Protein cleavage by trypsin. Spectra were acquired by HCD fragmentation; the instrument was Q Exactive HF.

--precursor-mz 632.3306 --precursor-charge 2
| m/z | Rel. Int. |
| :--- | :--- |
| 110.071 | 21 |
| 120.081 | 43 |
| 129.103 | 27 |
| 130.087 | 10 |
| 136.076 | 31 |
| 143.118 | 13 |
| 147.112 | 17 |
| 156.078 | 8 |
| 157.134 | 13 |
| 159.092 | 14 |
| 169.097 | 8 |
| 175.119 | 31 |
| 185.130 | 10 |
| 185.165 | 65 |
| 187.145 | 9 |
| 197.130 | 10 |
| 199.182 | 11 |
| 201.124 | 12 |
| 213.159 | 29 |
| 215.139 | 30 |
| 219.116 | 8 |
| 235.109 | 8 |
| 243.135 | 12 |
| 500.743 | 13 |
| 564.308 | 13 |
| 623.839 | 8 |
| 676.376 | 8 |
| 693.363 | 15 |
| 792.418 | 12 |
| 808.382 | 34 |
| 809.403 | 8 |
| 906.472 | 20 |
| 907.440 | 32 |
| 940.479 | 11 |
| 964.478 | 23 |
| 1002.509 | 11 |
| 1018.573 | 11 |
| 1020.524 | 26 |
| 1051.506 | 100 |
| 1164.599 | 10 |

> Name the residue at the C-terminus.
It is arginine (R).

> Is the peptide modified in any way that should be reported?
No modifications to list.

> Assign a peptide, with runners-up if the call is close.
VLSGVDELFER, probability 99%

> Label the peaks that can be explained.
Imm-F	120.081
y1+	175.119
a2+	185.165
int LS	201.124
b2+	213.159
int EL-CO	215.139
int EL	243.135
y4+	564.308
y5+	693.363
y6+	808.382
y7+	907.440
y8+	964.478
y9+	1051.506
y10+	1164.599

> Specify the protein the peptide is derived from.
glycogenin glucosyltransferase (SMAX5B_000903, A0A2U9AW77), residues 375 to 385; number of other genes with the same peptide: 1.

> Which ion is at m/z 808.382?
m/z 808.382 = y6+; the last 6 residues (DELFER), charge 1+.

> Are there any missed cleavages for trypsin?
No, none.

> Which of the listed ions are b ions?
b2.